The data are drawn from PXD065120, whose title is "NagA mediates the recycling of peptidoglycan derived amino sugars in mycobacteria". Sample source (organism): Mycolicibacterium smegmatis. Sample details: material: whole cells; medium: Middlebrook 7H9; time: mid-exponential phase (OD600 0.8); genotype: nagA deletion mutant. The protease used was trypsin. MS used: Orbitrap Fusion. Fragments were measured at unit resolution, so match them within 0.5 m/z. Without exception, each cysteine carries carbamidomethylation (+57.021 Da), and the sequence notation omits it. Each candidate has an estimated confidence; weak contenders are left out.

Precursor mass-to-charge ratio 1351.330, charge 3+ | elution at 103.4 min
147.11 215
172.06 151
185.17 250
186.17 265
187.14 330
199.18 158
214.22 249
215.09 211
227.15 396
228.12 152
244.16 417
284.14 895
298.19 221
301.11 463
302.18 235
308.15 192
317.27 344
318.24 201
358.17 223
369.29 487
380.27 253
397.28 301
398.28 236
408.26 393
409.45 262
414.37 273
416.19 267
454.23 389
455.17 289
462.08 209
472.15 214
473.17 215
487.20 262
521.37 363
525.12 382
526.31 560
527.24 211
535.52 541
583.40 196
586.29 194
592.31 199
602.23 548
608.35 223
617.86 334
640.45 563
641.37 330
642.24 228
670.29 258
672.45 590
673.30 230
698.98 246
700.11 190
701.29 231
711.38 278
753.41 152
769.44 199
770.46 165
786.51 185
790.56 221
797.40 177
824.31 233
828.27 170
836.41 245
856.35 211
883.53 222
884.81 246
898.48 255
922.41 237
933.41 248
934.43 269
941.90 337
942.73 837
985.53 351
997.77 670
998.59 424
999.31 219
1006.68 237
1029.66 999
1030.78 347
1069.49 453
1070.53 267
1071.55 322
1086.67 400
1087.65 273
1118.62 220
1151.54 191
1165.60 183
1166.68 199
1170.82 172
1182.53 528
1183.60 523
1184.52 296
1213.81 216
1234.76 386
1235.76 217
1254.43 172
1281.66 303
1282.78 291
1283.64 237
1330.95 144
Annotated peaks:
672.45	y6
535.52	b10++
1182.53	b11
1069.49	b10
1086.67	y10
408.26	b4
454.23	y4
521.37	b5
985.53	y9
317.27	y3
941.90	b18++
1281.66	b12
1282.78	b12 isotope
1087.65	y10 isotope
1070.53	b10 isotope
186.17	a2
898.48	y8
380.27	a4
214.22	b2
698.98	b13++
673.30	y6 isotope
883.53	b8
147.11	y1
769.44	b7
583.40	y5-H2O
1165.60	b11-NH3
Likeliest peptide: NVGHLM[+15.9949]TNDAIVDADGNEIPEGIQDALFTSLIAM[+15.9949]HGLK
Match probability: 0.99
Modifications: oxidation on M6 and oxidation on M34; Intensity explained: 27%; Taxon: Mycolicibacterium smegmatis; Observed mass: 4050.968 Da; Residues the ladder does not order: N1-V2, G3-H4, M6-T7, D9-A10, A14-E18, I19-F28, A33-M34, G36-L37